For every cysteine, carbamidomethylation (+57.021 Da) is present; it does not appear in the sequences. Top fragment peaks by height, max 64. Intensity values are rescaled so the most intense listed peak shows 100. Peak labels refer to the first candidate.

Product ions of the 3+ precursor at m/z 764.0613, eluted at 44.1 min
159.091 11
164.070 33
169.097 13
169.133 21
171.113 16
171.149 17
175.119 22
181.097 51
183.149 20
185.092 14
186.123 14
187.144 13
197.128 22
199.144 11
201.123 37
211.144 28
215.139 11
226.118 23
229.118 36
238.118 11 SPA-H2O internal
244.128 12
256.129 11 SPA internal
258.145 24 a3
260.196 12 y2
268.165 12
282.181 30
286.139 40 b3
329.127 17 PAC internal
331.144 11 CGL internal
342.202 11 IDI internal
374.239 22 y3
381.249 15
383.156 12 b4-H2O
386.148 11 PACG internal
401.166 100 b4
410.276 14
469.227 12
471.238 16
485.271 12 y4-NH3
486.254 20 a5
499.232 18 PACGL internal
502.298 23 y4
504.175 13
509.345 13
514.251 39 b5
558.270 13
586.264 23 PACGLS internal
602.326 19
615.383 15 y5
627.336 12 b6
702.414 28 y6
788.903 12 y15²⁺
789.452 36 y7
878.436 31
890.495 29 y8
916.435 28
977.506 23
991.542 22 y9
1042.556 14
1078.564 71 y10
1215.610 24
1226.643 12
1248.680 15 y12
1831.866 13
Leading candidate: DGIDIISPACGLSTTSSIQNIK, secure
PTMs: only the fixed ones
Formula: C96H164N26O36S
Precursor error: +4.3 ppm
Share of listed intensity explained: 48%
Backbone bonds with an ion: 15 of 21
Source protein: Methyltransferase MtaA/CmuA family (Cthe_2786, A3DJ56)
Protein positions: 310-331
Organism: Acetivibrio thermocellus
Order taken from the database: D1-I3, P8-C10, G11-L12, I21-K22

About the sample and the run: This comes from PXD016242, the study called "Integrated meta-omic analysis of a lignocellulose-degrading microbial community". Conditions of this sample: organism: SEM1b microbial consortium (Ruminiclostridium thermocellum, Coprothermobacter proteolyticus, Methanothermobacter thermautotrophicus and others); material: cells from culture; medium: spruce cellulose medium; time: 13 h. The protease used was trypsin. Peptides were fragmented with HCD and the spectra were recorded on Q Exactive.